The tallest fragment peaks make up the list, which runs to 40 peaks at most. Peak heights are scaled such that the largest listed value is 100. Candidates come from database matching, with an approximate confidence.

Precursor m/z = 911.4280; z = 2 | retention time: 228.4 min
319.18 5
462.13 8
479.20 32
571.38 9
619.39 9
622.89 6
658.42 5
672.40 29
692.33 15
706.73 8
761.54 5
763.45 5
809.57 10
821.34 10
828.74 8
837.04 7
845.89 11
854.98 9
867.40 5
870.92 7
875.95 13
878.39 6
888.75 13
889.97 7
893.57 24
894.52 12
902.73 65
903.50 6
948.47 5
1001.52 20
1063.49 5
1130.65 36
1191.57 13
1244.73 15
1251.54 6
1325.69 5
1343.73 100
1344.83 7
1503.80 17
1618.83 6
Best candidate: (+229.16)-LEVSDDLENVC(+57.02)NW
How sure: secure
Theoretical neutral mass: 1820.8454 Da | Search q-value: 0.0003 | From protein: Protein phosphatase 1B (Ppm1b, P35815) | Taxon: Rattus norvegicus | Residues the ladder does not order: L1-V3, D5-L7, N12-W13
Annotation:
m/z 319.18: y2
m/z 462.13: y3-NH3
m/z 479.20: y3
m/z 571.38: b3
m/z 658.42: b4
m/z 692.33: y5
m/z 821.34: y6
m/z 902.73: parent-H2O^2
m/z 1001.52: b7
m/z 1130.65: b8
m/z 1244.73: b9
m/z 1251.54: y10
m/z 1325.69: b10-H2O
m/z 1343.73: b10
m/z 1344.83: b10+i
m/z 1503.80: b11

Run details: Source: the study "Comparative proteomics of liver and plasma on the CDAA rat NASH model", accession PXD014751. Material from Rattus norvegicus was analysed. Conditions of this sample: strain: Han Wistar (RjHan:WI); time: 12 weeks on diet; diet: CDAA and CSAA animals mixed in one TMT plex. Enzymatic digestion was performed using trypsin. Instrument: Orbitrap Fusion Lumos; fragmentation: CID. Fragment m/z values are accurate only to about 0.5.